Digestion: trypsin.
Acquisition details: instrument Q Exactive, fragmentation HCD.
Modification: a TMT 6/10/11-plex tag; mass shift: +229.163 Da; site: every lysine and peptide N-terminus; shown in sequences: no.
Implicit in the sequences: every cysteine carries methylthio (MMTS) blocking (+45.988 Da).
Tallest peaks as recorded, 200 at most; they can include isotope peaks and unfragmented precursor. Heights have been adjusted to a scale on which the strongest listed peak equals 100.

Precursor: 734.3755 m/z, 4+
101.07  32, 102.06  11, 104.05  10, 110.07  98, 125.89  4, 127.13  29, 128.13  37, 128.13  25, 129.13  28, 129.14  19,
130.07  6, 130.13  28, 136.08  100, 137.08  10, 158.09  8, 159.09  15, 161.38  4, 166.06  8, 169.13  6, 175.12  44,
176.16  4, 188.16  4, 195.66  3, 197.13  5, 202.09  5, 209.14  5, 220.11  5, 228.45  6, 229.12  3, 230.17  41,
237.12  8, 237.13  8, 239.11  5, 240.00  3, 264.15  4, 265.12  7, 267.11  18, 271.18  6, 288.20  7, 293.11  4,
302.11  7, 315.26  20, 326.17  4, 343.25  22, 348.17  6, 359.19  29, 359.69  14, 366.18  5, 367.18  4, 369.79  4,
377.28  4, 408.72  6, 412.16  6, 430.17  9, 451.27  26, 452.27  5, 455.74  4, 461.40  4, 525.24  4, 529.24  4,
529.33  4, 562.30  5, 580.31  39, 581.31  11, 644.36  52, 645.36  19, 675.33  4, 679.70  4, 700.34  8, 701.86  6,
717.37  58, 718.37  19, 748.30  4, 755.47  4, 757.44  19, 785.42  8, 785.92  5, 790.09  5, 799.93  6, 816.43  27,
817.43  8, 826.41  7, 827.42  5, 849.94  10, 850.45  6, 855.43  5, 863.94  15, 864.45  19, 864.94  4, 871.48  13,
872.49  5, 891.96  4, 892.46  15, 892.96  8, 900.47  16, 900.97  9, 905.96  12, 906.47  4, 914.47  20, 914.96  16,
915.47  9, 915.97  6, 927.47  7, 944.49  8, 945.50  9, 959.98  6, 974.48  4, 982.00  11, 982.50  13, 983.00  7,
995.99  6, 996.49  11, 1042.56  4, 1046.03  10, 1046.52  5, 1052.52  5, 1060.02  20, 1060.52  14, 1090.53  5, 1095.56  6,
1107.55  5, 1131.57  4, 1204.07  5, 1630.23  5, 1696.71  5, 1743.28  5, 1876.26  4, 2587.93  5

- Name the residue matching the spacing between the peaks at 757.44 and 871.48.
  Observed difference: 114.04. Matching residue: asparagine (N). Residue mass: 114.04.

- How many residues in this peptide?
  21 residues long.

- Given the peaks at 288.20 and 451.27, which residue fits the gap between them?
  Observed 163.07, residue mass 163.06, matched to tyrosine (Y).

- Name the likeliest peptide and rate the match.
  - IWDLNMENRPVETYQVHEYLR - almost certain

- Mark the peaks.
  imm Y 136.08; imm H 110.07; y5 717.37; b3 644.36; y1 175.12; whole tag 230.17; y4 580.31; reporter 128.13; imm Q 101.07; y5++ 359.19; reporter 127.13; reporter 130.13; reporter 129.13; y6 816.43; y3 451.27; reporter 128.13; b1 343.25; b15++ 1060.02; a1 315.26; b3 M+1 645.36; b12++ M+1 864.45; b4 757.44; y5 M+1 718.37; reporter 129.14; internal HE 267.11; imm W 159.09; b12++ 863.94; y5++ M+1 359.69; b15++ M+1 1060.52; b5 871.48; imm E 102.06; y4 M+1 581.31; b14++ M+1 996.49; imm M 104.05; imm Y M+1 137.08; internal HEY 430.17; y7 M+1 945.50; internal TY-CO 237.12; y1-NH3 158.09; y6 M+1 817.43; y5-NH3 700.34; internal VH 237.13; y7 944.49; internal TY 265.12; internal WD 302.11; y2 288.20; y7-NH3 927.47; y6++ 408.72; internal PV-CO 169.13; b14++ 995.99; internal VHE-H2O 348.17; y2-NH3 271.18; internal HEY-H2O 412.16; y3 M+1 452.27; internal HE-CO 239.11; b5 M+1 872.49; internal VHE 366.18; b12-NH3++ 855.43; y4-H2O 562.30; y8-NH3 1090.53; internal PV 197.13; y8 1107.55; internal VH-CO 209.14; b2 529.33; b7 1131.57; b12++ M+2 864.94; internal PVE 326.17; internal EY 293.11; internal DL 229.12

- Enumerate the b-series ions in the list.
  b1, b2, b3, b4, b5, b7, b12, b14 and b15.